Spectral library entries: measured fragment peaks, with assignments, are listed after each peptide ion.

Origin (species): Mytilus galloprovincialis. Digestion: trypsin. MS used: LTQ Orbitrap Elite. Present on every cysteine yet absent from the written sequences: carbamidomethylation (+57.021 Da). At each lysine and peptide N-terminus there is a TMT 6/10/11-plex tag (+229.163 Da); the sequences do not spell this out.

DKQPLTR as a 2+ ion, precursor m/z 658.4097
155.13	6	?
158.09	4	y1-NH3
173.15	6	?
175.12	36	y1
183.15	5	?
230.17	36	tag ion
248.18	5	?
251.25	100	?
253.24	49	?
253.25	79	?
255.26	76	?
257.25	76	?
257.27	58	?
259.14	8	y2-NH3
259.26	62	?
261.27	61	?
273.21	5	?
276.17	6	y2
315.26	4	?
317.26	5	?
330.27	4	?
345.20	18	b1
362.22	5	?
401.76	9	?
445.63	5	?
464.29	5	b4++
469.28	8	y4-NH3
486.30	25	y4
506.83	7	?
548.34	4	?
562.35	5	?
565.36	4	?
580.36	6	?
614.36	7	y5
645.39	4	?
649.40	6	parent-H2O++
672.39	9	?
673.39	17	?
676.39	11	?
702.46	7	b2
802.52	10	a3
813.49	6	b3-NH3
814.49	12	?
816.50	4	?
817.50	10	?
830.51	38	b3
882.53	5	?
954.59	5	y6-NH3
971.62	27	y6
1012.65	4	a5
1040.65	13	b5
1086.65	12	?
1089.66	5	?
1116.67	8	?
1124.63	4	?
1140.66	32	?
1143.67	32	?
1157.69	31	?
1158.68	95	?
1160.69	60	?
1271.79	6	?
1298.78	35	?
1315.81	94	parent
1349.78	10	?
Reliability: 0.99

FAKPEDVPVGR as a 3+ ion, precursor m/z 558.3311
110.07	5	?
116.07	6	?
158.09	8	y1-NH3
169.13	10	?
175.12	35	y1
188.16	7	?
197.13	9	?
200.14	5	?
228.13	5	?
230.17	93	tag ion
232.14	7	y2
248.18	7	?
251.25	81	?
254.15	4	internal-PVG
255.25	82	?
255.26	89	?
257.25	100	?
259.26	78	?
259.27	79	?
261.27	88	?
272.14	11	?
289.16	5	?
317.20	12	?
342.13	15	internal-PED
349.24	7	a1
368.23	5	?
377.24	14	b1
411.23	16	y4-NH3
420.28	5	a2
428.26	27	y4
430.28	5	?
448.28	12	b2
465.30	5	?
487.31	27	?
499.26	5	?
527.33	65	y5
572.40	8	?
600.39	20	?
642.36	8	y6
648.41	9	?
650.41	5	?
686.39	12	?
686.44	6	?
714.44	41	?
759.94	5	?
799.47	6	?
805.53	10	b3
868.45	37	y8
886.51	13	?
957.55	16	?
958.55	45	?
960.56	37	?
962.55	5	?
988.52	12	?
992.53	11	?
1115.68	60	?
1146.64	79	?
1245.72	5	b7
1356.70	12	?
1358.73	15	?
1362.74	12	?
1364.74	9	?
1515.84	15	?
1517.87	9	?
Reliability: 0.99

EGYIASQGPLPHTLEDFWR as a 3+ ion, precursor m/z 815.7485
101.08	14	?
110.07	96	imm H
120.08	50	imm F
136.08	53	imm Y
158.09	17	y1-NH3
171.21	12	?
175.12	41	y1
183.15	17	?
187.14	13	?
191.34	12	?
193.04	12	?
207.12	21	?
224.58	15	?
230.17	89	tag ion
235.12	65	?
239.11	16	?
251.10	14	?
251.25	82	?
253.24	68	?
253.25	60	?
255.25	59	?
255.26	62	?
257.26	55	?
257.27	59	?
259.26	64	?
261.27	66	?
317.17	30	?
344.17	14	y2-NH3
354.39	13	?
364.15	12	?
416.23	17	b2
508.26	52	y3
516.26	13	?
523.46	14	?
530.28	18	?
551.30	23	a3
578.29	12	internal-PHTLE
579.29	81	b3
664.38	16	a4
692.38	76	b4
745.19	21	?
748.37	32	?
763.42	76	b5
765.04	17	?
773.43	15	?
807.39	30	?
819.42	33	?
850.44	43	b6
966.47	46	y7
978.50	31	b7
1013.00	17	?
1035.53	20	b8
1103.52	37	y8
1172.49	17	?
1198.08	24	?
1200.57	100	y9
1212.31	18	?
1308.55	18	?
1423.48	19	?
1557.68	19	?
1640.15	27	?
1666.21	26	?
1756.11	26	?
1927.42	31	?
Reliability: 0.99